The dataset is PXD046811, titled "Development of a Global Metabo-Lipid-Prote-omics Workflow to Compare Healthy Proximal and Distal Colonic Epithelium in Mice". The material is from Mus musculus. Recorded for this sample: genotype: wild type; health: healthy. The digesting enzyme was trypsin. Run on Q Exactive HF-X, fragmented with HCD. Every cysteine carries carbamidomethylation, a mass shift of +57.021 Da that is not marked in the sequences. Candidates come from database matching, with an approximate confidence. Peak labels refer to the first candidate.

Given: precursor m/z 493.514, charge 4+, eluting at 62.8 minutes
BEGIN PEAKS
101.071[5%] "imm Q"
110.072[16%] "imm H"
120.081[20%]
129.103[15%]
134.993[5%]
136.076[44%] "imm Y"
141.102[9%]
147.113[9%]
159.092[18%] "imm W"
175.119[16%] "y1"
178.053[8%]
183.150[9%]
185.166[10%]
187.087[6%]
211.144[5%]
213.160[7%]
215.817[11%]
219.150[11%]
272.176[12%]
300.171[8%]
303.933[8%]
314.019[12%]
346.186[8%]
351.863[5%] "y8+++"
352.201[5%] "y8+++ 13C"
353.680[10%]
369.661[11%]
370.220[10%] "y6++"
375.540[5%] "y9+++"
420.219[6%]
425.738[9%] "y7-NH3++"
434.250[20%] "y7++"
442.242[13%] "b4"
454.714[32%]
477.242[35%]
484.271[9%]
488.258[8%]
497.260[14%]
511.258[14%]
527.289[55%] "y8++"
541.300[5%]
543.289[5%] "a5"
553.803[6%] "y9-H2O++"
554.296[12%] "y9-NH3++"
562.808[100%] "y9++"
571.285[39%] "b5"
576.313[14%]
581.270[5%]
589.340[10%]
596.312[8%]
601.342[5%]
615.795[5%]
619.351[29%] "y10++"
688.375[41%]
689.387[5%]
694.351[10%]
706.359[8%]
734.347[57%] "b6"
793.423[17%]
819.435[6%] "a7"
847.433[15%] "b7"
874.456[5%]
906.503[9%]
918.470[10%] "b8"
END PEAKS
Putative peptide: ARVDEYLAWQHTGLRR [99%]
PTMs: none | Chemical formula: C87H135N29O24 | Theoretical neutral mass: 1970.0235 Da | Explained intensity: 52% | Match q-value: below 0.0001 | Organism: Mus musculus | Observed mass: 1970.027 Da | Residues the ladder does not order: A1-D4, H11-R15